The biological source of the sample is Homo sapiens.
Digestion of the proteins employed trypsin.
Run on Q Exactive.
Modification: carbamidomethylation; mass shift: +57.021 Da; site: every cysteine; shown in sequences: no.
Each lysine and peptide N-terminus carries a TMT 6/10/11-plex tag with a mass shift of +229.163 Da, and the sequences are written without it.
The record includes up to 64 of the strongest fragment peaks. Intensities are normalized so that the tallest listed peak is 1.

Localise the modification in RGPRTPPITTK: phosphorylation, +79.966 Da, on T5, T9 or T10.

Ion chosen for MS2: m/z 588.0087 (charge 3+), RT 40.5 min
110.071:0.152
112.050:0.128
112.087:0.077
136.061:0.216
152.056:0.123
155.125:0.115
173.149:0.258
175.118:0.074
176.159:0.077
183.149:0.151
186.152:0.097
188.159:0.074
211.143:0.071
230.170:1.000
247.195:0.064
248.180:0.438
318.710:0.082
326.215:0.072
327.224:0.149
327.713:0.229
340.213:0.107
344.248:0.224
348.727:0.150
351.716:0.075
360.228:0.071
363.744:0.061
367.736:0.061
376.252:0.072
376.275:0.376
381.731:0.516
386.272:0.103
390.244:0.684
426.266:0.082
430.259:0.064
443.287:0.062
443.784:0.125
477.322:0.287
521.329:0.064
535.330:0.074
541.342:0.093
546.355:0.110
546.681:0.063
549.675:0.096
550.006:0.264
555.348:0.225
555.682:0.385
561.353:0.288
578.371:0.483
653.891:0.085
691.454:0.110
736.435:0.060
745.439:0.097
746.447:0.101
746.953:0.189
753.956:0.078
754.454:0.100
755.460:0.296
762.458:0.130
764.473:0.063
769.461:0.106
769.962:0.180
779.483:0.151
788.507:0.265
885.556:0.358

The position is T5, as in RGPRT(ph)PPITTK. Take y(3) at 578.371, y(5) at 788.507 and y(6) at 885.556: this evidence fits T5 and not T9. Agreement with y(2) at 477.322, y(3) at 578.371 and y(6) at 885.556 is found for T5 but not for T10.

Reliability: near certain
Annotated peaks: imm. R-NH3 (112.087) | intact tag (230.170) | b(4)-NH3++ (340.213) | b(4)++ (348.727) | y(1) (376.275) | b(1) (386.272) | b(5)-H3PO4++ (390.244) | b(2)-NH3 (426.266) | y(2) (477.322) | precursor-H3PO4+++ (555.348) | precursor-H3PO4+++ 13C (555.682) | y(3) (578.371) | y(4) (691.454) | b(5)-H3PO4 (779.483) | y(5) (788.507) | y(6) (885.556)